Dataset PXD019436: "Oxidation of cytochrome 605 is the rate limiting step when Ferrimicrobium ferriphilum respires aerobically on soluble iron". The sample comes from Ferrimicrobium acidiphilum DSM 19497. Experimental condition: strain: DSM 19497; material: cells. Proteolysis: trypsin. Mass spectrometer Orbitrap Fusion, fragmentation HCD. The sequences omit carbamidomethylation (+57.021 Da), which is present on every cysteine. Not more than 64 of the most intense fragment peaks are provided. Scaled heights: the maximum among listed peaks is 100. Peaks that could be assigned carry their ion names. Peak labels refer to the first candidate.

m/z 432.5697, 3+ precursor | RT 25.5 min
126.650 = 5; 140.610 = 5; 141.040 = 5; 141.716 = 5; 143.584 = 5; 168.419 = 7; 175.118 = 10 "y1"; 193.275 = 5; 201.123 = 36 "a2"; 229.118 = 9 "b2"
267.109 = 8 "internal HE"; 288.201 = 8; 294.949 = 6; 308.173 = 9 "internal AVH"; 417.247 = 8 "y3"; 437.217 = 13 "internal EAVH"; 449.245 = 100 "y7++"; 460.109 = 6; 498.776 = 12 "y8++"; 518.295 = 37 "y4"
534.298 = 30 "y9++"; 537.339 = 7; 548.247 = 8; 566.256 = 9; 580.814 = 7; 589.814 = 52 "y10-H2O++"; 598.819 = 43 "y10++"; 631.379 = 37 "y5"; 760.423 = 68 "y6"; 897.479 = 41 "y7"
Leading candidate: VEAVHEITLER (confidence 99%)
Modified residues: none | Theoretical neutral mass: 1294.6881 Da | Mass error: -0.7 ppm | Explained intensity: 85% | Backbone bonds with an ion: 9 of 10 | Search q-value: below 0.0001 | Protein match: LarA-like N-terminal domain-containing protein (FEAC_14380, A0A0D8FUL5) | Taxon: Ferrimicrobium acidiphilum | Precursor neutral mass: 1294.687 Da | Order not shown by the fragments: L9-E10